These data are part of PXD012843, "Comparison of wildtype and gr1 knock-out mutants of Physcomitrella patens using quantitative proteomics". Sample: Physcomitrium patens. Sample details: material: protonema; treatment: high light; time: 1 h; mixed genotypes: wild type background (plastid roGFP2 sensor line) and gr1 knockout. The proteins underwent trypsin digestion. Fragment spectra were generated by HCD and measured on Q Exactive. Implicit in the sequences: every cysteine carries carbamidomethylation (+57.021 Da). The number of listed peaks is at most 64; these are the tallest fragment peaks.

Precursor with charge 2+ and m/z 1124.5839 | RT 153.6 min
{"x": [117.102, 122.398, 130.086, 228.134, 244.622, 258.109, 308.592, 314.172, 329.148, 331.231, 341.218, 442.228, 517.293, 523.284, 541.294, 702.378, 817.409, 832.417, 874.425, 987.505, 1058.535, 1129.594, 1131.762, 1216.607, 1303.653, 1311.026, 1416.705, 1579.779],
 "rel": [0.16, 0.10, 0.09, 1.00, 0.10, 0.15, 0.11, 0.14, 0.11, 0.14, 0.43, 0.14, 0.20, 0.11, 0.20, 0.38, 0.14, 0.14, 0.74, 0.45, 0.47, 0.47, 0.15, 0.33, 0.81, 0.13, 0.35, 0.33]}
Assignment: VQLAEQYLSSAALGDANADAIK
Estimated confidence: firm, 99%
Runners-up: nothing close
Mods: none | Chemical formula: C97H158N26O35 | Error: +6.6 ppm | Explained intensity: 89% | Cleavages seen: 15 of 21 | From protein: Ribulose bisphosphate carboxylase/oxygenase activase, chloroplastic (LOC112286590, A9TBP0) | Stretches of unproven order: V1-Q2, A4-E5, A16-N17, A18-D19, A20-K22
Peak assignments:
ion	m/z
b2	228.134
y14	1303.653
y9	874.425
y12	1129.594
y11	1058.535
y10	987.505
b3	341.218
y7	702.378
y15	1416.705
y13	1216.607
y16	1579.779
y5	517.293
b5	541.294
internal EQ	258.109
y8	817.409
y3	331.231
internal QLAE	442.228
b7	832.417
internal LAE	314.172
b5-H2O	523.284
y1-NH3	130.086